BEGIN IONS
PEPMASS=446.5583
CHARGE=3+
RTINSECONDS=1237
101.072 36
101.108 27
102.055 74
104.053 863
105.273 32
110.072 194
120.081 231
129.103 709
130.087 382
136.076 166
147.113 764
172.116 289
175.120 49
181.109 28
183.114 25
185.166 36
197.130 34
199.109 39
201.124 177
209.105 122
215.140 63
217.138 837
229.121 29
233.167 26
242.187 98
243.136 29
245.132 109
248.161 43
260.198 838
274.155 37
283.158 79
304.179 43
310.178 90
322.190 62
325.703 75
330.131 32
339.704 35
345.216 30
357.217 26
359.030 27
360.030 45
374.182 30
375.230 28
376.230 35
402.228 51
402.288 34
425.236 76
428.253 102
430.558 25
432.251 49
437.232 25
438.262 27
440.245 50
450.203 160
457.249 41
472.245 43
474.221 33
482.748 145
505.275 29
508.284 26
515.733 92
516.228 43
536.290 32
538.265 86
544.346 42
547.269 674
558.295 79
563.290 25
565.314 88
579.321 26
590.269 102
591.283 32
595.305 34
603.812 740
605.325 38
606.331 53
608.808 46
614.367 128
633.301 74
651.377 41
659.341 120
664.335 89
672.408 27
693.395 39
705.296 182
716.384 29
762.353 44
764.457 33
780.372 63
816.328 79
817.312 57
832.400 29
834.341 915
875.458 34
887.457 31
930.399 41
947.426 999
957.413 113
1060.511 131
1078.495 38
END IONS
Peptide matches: {"MLEDRNFGDIK": 0.99}
Modified residues: none
Share of listed intensity explained: 53%
Bonds covered: 9 of 10
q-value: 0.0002
Protein: 4-hydroxy-3-methylbut-2-en-1-yl diphosphate synthase (flavodoxin) (ispG, Q72CD9)
Residues the ladder does not order: R5-N6
Peak labels:
147.113: y1
260.198: y2
375.230: y3
432.251: y4
579.321: y5
425.236: y7++
482.748: y8++
547.269: y9++
603.812: y10++
245.132: b2
374.182: b3
129.103: y1-H2O
130.087: y1-NH3
242.187: y2-H2O
357.217: y3-H2O
538.265: y9-H2O++
595.305: y10-NH3++
217.138: a2
201.124: internal-DI-CO
215.140: internal-LE-CO
229.121: internal-DI
243.136: internal-LE
101.108: immonium K
102.055: immonium E
104.053: immonium M
120.081: immonium F
Another precursor seems to contribute: HAIKDLTTFYK/3 at m/z 446.25, with b2 209.105, y2 310.178, b3 322.190, y3 457.249, y4 558.295, b5 565.314, y5 659.341, y7 887.457

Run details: Species in the dataset: Nitratidesulfovibrio vulgaris str. Hildenborough and Methanococcus maripaludis S2. Experimental condition: material: whole cells; medium: CCMA medium, anaerobic, 37 °C; time: stationary phase. Digestion enzyme: trypsin. Which instrument and fragmentation? Orbitrap Exploris 480 and HCD.